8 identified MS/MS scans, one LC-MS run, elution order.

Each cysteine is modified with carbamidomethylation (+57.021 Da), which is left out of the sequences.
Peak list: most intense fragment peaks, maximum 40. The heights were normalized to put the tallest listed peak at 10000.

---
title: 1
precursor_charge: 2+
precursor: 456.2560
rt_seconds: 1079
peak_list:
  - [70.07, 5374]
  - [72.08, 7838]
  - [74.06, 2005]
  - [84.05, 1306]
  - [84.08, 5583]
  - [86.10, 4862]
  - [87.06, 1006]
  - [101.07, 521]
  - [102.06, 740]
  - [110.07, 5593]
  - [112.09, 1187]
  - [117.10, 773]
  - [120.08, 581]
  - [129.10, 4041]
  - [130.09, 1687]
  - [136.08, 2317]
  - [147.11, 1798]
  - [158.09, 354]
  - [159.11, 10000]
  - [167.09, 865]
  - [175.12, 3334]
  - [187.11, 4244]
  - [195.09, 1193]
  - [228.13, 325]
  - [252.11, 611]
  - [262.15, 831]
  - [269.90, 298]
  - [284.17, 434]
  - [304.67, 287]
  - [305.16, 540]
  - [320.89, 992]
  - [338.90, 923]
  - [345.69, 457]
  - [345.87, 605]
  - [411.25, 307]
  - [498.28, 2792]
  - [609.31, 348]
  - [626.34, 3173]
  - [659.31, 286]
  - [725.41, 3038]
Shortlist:
1. SVVQSHVR, almost certain, 99%
Elemental formula: C38H66N14O12 | Monoisotopic mass: 910.4985 Da | Mass error: -1.1 ppm | Backbone bonds with an ion: 5 of 7 | Observed mass: 910.497 Da
Ion assignments:
V immonium	72.08
Q-NH3 immonium	84.05
Q immonium	101.07
H immonium	110.07
R-NH3 immonium	112.09
y1-NH3	158.09
a2	159.11
y1	175.12
b2	187.11
int VQ	228.13
y5-H2O++	304.67
y5-NH3++	305.16
y3	411.25
y4	498.28
y5-NH3	609.31
y5	626.34
y6	725.41

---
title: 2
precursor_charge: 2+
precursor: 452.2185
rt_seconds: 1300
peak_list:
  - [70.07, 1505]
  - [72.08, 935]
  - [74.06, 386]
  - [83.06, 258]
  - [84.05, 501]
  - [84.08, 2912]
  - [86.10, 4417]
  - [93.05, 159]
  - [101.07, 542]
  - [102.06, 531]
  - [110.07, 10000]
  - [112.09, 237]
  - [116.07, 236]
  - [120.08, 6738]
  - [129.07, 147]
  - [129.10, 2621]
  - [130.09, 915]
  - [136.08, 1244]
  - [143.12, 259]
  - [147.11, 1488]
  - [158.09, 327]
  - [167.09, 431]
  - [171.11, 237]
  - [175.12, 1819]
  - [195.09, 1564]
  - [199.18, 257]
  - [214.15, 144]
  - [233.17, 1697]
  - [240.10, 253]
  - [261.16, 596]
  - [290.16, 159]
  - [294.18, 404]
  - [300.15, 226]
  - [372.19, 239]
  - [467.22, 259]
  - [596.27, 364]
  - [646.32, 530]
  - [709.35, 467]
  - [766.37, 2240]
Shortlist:
1. HGIEYER, almost certain, 99%
Elemental formula: C39H58N12O13 | Monoisotopic mass: 902.4246 Da | Mass error: -2.4 ppm | Backbone bonds with an ion: 5 of 6 | Observed mass: 902.422 Da
Ion assignments:
E-H2O immonium	84.05
L/I immonium	86.10
E immonium	102.06
H immonium	110.07
R-NH3 immonium	112.09
Y immonium	136.08
int GI-CO	143.12
y1-NH3	158.09
a2	167.09
int GI	171.11
y1	175.12
b2	195.09
b3-H2O	290.16
int GIE	300.15
y3	467.22
y4	596.27
y5	709.35
y6	766.37

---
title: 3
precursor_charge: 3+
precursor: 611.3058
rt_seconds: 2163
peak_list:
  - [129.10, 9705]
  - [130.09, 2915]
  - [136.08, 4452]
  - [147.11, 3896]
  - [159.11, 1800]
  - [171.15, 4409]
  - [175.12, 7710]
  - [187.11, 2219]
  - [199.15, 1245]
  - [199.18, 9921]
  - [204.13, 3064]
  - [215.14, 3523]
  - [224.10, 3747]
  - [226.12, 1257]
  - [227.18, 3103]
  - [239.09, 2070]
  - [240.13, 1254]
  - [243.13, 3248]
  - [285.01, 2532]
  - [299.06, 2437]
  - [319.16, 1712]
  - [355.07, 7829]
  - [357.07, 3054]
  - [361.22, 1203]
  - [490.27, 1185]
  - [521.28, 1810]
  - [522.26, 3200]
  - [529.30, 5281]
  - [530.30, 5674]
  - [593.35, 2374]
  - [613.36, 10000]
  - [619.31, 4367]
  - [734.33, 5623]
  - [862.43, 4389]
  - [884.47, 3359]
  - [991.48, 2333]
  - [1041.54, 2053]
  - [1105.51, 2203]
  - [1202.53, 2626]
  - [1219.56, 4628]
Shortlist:
1. LLEASVNNEKDEESVR, almost certain, 99%
Elemental formula: C75H126N22O31 | Monoisotopic mass: 1830.8959 Da | Mass error: -0.2 ppm | Backbone bonds with an ion: 10 of 15 | Observed mass: 1830.896 Da
Ion assignments:
y1	175.12
a2	199.18
b2	227.18
y3	361.22
y4	490.27
b6	613.36
y5	619.31
y6	734.33
y7	862.43
y8	991.48
y9	1105.51
y10-NH3	1202.53
y10	1219.56

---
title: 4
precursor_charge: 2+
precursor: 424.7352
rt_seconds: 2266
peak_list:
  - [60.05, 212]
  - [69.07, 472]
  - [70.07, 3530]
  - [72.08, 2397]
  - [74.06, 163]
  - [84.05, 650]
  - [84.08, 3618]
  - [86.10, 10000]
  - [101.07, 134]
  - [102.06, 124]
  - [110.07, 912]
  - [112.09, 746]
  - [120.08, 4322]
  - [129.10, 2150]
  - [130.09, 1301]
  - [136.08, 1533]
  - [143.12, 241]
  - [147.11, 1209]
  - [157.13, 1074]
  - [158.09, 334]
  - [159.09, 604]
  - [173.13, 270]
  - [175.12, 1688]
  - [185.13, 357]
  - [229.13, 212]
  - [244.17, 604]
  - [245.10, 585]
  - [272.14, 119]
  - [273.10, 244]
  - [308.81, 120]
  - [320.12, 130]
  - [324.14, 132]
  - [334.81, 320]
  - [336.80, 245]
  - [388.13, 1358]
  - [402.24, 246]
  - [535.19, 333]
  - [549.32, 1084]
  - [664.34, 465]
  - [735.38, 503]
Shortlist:
1. IADFGVAR, almost certain, 99%
Elemental formula: C38H61N11O11 | Monoisotopic mass: 847.4552 Da | Mass error: +0.8 ppm | Backbone bonds with an ion: 5 of 7 | Observed mass: 847.456 Da
Ion assignments:
V immonium	72.08
L/I immonium	86.10
R-NH3 immonium	112.09
F immonium	120.08
a2	157.13
y1-NH3	158.09
y1	175.12
b2	185.13
y2-NH3	229.13
int DFG	320.12
y4	402.24
y5	549.32
y6	664.34
y7	735.38

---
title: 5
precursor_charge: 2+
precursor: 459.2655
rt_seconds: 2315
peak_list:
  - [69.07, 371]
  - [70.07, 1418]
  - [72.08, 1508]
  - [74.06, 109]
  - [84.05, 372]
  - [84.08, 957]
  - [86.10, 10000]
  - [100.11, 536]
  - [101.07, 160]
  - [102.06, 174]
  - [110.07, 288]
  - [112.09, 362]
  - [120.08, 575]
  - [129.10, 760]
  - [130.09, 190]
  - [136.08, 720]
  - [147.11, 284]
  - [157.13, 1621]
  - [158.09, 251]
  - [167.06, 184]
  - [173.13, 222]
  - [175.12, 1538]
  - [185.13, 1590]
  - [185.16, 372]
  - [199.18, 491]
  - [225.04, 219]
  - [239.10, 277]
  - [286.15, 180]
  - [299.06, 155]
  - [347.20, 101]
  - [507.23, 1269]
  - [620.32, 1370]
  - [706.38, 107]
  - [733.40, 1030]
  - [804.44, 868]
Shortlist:
1. IAIICTAR, almost certain, 99%
Elemental formula: C39H72N12O11S | Monoisotopic mass: 916.5164 Da | Mass error: +0.0 ppm | Backbone bonds with an ion: 6 of 7 | Observed mass: 916.516 Da
Ion assignments:
T immonium	74.06
L/I immonium	86.10
R-NH3 immonium	112.09
a2	157.13
y1-NH3	158.09
y1	175.12
b2	185.13
y3	347.20
y4	507.23
y5	620.32
y6	733.40
y7	804.44

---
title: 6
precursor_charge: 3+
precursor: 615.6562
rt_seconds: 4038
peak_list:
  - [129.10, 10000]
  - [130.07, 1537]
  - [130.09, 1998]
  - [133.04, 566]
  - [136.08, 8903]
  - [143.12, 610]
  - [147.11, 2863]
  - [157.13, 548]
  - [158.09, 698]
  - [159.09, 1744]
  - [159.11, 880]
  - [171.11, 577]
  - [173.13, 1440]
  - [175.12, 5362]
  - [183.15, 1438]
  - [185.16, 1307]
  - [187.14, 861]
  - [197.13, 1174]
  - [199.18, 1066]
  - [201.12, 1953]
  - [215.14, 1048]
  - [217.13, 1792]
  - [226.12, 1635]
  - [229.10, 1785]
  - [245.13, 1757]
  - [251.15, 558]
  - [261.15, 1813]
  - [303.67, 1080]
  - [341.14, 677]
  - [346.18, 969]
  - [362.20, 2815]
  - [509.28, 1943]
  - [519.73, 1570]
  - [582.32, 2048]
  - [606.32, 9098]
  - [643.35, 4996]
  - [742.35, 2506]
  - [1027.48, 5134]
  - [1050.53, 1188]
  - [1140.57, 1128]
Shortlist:
1. KPDQLCLGDLVPFTNK, almost certain, 99%
Elemental formula: C82H133N21O25S | Monoisotopic mass: 1843.9502 Da | Mass error: -1.9 ppm | Backbone bonds with an ion: 8 of 15 | Observed mass: 1843.947 Da
Ion assignments:
y1-H2O	129.10
y1-NH3	130.09
C(cam) immonium	133.04
y1	147.11
b4-H2O++	226.12
y2	261.15
y5++	303.67
int PDQ	341.14
y3	362.20
b5	582.32
y5	606.32
b6	742.35
b9	1027.48
b10	1140.57

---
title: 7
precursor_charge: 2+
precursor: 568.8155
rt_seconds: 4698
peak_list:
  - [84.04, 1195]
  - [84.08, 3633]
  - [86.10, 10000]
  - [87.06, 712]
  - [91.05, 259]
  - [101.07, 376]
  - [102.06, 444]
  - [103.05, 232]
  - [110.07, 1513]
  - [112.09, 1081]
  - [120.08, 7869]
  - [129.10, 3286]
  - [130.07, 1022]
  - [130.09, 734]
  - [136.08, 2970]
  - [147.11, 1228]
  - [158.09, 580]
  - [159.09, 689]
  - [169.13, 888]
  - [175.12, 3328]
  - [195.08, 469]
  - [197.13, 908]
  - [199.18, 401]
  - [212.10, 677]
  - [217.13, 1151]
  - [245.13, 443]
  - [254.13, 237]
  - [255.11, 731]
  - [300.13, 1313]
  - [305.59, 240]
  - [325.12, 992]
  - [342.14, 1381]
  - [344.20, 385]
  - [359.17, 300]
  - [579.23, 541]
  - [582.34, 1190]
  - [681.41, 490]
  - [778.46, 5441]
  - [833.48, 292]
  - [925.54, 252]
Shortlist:
1. NPFPVFFLR, almost certain, 99%
Elemental formula: C58H81N13O11 | Monoisotopic mass: 1135.6179 Da | Mass error: -1.2 ppm | Backbone bonds with an ion: 5 of 8 | Observed mass: 1135.616 Da
Ion assignments:
L/I immonium	86.10
a1	87.06
R-NH3 immonium	112.09
F immonium	120.08
y1-NH3	158.09
int PV-CO	169.13
y1	175.12
b2-NH3	195.08
int PV	197.13
b2	212.10
int PF-CO	217.13
int PF	245.13
b3-NH3	342.14
int FPV	344.20
b3	359.17
y4	582.34
y5	681.41
y6	778.46
y7	925.54

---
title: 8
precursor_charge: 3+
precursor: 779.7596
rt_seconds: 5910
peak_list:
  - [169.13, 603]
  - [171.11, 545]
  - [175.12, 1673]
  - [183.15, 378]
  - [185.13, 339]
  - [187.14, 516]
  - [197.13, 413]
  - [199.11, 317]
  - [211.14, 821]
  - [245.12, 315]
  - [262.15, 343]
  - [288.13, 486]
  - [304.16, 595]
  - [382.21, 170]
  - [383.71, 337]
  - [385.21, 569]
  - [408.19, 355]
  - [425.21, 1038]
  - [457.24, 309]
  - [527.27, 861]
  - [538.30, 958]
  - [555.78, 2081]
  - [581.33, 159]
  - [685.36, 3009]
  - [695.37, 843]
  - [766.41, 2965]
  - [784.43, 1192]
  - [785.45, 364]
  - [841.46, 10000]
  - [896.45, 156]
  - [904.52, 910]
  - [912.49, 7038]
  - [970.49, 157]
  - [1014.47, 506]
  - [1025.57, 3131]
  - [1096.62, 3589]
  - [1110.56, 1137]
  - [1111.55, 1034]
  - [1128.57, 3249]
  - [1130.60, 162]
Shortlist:
1. TPVSPVNAFGTGIALAGVFLYSR, almost certain, 99%
Elemental formula: C109H169N27O30 | Monoisotopic mass: 2336.2529 Da | Mass error: +1.8 ppm | Backbone bonds with an ion: 17 of 22 | Observed mass: 2336.257 Da
Ion assignments:
int PV-CO	169.13
a2	171.11
y1	175.12
int IA	185.13
int PV	197.13
b2	199.11
y2-NH3	245.12
y2	262.15
int GVF	304.16
int PVNA	382.21
y6-H2O++	383.71
b4	385.21
y3-NH3	408.19
y3	425.21
y4	538.30
b6	581.33
y5	685.36
b7	695.37
b8	766.41
y6	784.43
y7	841.46
b9-NH3	896.45
y8	912.49
b10	970.49
y9	1025.57
y10	1096.62
b12-H2O	1110.56
b12-NH3	1111.55
b12	1128.57

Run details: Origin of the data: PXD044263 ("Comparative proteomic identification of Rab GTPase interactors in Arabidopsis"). The sample is from Arabidopsis thaliana. Sample details: strain: Col-0; material: roots; treatment: naphthyl acetic acid; dose: 5 µM; time: 3 days after treatment (17 days growth); medium: 0.3x Murashige and Skoog, 1% sucrose, liquid; extract: anti-GFP co-immunoprecipitation of crosslinked microsomes. Digestion enzyme: trypsin. The mass spectrometer was Q Exactive.